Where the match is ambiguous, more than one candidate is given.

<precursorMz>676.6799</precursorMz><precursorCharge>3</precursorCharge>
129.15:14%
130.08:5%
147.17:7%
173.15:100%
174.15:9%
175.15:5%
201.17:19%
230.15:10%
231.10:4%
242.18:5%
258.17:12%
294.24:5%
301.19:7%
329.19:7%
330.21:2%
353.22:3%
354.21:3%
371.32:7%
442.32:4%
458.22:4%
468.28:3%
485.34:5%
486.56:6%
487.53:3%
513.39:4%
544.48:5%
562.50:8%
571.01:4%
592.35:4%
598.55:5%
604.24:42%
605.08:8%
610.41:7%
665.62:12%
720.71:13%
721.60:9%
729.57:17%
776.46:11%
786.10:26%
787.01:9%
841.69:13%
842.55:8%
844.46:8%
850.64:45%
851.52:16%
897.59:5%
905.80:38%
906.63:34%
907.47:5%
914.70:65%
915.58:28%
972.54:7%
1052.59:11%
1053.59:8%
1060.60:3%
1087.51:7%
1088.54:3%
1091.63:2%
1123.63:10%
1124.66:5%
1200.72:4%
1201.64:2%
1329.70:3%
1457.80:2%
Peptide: SIQEIQELDKDDES(-18.01)LRK
Conf.: medium, 75%
Other contenders: none of these (very low, 25%)
Precursor neutral mass: 2027.018 Da
Ions assigned: 129.15 [y1-H2O], 147.17 [y1], 173.15 [a2], 201.17 [b2], 301.19 [a3], 329.19 [b3], 458.22 [b4], 468.28 [y4-NH3], 485.34 [y4], 544.48 [y9++], 604.24 [y15-H2O+++], 665.62 [y11++], 720.71 [y12-H2O++ or y12-NH3++], 729.57 [y12++ or y6], 786.10 [y13++], 841.69 [y14-H2O++], 844.46 [y7], 850.64 [y14++], 905.80 [y15-H2O++ or y15-NH3++], 914.70 [y15++], 972.54 [y8], 1087.51 [y9], 1088.54 [y9 M+1], 1200.72 [y10], 1201.64 [y10 M+1], 1329.70 [y11], 1457.80 [y12]

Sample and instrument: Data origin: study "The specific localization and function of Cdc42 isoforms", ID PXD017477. The origin of the sample is Homo sapiens. Experimental condition: strain: HEK; material: cell lysate; extract: GFP-Trap immunoprecipitation, on-bead trypsin/LysC digest; time: 2 days after transfection. The digesting enzyme was trypsin. Fragmentation was carried out by HCD, with Orbitrap Fusion as the instrument. Fragment masses are of low resolution, good to about 0.5 m/z.